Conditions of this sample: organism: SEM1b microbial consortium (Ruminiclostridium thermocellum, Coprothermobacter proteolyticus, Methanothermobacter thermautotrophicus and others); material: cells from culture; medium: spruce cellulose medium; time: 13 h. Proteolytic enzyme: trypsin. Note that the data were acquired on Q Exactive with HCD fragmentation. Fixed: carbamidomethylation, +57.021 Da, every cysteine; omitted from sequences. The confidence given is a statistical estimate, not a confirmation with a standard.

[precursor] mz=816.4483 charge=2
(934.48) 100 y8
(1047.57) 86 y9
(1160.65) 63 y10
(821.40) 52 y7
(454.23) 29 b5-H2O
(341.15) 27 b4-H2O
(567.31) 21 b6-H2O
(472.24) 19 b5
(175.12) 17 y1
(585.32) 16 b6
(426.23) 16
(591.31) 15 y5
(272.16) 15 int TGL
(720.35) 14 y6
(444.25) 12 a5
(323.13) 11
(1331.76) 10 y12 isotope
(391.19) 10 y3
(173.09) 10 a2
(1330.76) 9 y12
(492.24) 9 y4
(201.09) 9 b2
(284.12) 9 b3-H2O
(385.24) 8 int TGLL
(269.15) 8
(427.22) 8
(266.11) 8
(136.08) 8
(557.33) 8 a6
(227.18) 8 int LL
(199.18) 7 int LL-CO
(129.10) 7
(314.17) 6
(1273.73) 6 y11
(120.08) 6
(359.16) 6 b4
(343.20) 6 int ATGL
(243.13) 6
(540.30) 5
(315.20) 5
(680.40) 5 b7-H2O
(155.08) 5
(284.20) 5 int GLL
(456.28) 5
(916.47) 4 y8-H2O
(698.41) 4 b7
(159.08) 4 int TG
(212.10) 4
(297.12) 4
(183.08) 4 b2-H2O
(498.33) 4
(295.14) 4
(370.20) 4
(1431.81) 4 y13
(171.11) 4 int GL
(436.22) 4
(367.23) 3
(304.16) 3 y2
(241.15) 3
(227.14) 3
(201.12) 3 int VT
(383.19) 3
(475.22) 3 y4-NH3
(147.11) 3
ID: EATGLLIITEVTSER [99%]
Modifications: none
Monoisotopic mass: 1630.8778 Da
Mass error: +2.6 ppm
Intensity explained: 82%
Cleavages seen: 13 of 14
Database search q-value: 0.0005
Source protein: Phospho-2-dehydro-3-deoxyheptonate aldolase (Cthe_1795, A3DGD7)
Protein positions: 155-169
Taxon: Acetivibrio thermocellus
Observed mass: 1630.882 Da